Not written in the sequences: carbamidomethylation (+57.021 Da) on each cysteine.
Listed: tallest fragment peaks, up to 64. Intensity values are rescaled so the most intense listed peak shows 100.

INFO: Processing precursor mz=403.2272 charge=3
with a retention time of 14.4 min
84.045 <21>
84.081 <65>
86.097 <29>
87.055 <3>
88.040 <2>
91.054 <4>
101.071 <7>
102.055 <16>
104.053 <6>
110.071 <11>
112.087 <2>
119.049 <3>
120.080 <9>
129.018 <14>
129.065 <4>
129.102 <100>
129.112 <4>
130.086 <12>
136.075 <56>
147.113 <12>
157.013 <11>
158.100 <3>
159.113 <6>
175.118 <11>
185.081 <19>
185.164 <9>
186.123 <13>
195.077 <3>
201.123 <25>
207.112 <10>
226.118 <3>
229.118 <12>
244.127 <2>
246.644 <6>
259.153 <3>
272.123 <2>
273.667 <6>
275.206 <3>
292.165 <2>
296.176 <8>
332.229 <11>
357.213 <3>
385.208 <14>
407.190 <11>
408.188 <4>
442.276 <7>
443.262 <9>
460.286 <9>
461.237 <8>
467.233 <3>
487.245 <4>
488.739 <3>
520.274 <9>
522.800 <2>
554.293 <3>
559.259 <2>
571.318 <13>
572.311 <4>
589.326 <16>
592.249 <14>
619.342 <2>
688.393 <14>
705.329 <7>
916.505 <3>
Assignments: 147.11 is y1 +K, 275.21 is y2 +K, 332.23 is y3 +G, 460.29 is y4 +Q, 589.33 is y5 +E, 688.39 is y6 +V, 916.51 is y8 +DL, 522.80 is y9 2+ +K, 292.17 is b2 +YK, 407.19 is b3 +D, 520.27 is b4 +L, 619.34 is b5 +V, 467.23 is b8 2+ +EQG, 129.10 is y1-H2O, 130.09 is y1-NH3, 442.28 is y4-H2O, 443.26 is y4-NH3, 571.32 is y5-H2O, 357.21 is internal-KDL, 84.05 is immonium E-H2O, 84.08 is immonium K-NH3, 86.10 is immonium L/I, 88.04 is immonium D, 101.07 is immonium Q, 102.06 is immonium E, 136.08 is immonium Y
First choice: YKDLVEQGKK - 0.99
Molecular formula: C54H90N14O17
Monoisotopic mass: 1206.6608 Da
Explained intensity: 61%
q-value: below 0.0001
Source protein: MICOS complex subunit MIC60 (MEDL_49631, A0A8S3TUH2)
Species: Mytilus edulis
Observed mass: 1206.660 Da
Order not shown by the fragments: none

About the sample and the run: The sample originates from Mytilus edulis. Recorded for this sample: material: digestive gland mitochondria; extract: phosphoprotein enrichment; treatment: normoxic control. The enzyme used for digestion was trypsin. Instrument = Q Exactive.